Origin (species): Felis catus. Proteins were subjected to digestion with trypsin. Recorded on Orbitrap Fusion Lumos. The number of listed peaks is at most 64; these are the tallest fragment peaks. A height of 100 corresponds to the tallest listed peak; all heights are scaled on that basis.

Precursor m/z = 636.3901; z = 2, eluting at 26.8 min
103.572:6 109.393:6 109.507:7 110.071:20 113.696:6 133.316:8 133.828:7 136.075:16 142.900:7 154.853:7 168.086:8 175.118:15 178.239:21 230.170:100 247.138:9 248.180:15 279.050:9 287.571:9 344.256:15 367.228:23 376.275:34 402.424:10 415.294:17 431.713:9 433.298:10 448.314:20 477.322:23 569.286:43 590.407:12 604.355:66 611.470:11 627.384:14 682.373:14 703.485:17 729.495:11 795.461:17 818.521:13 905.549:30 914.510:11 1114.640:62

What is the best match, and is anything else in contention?
  (+229.16)-HSDLITK(+229.16): near certain, 99%

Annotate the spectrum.
110.071 is immonium H | 230.170 is tag ion | 367.228 is b1+ | 376.275 is y1+ | 477.322 is y2+ | 569.286 is b3+ | 590.407 is y3+ | 627.384 is parent-H2O++ | 682.373 is b4+ | 703.485 is y4+ | 795.461 is b5+ | 818.521 is y5+ | 905.549 is y6+

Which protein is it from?
acetyl-CoA carboxylase (ACACB, A0ABI8AE72), residues 1546 to 1552.

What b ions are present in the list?
b1, b3, b4 and b5.

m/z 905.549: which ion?
m/z 905.549 is identified as y6+, representing the last 6 residues (SDLITK), charge 1+.

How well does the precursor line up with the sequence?
Calculated m/z 636.3898 implies an error of +0.4 ppm.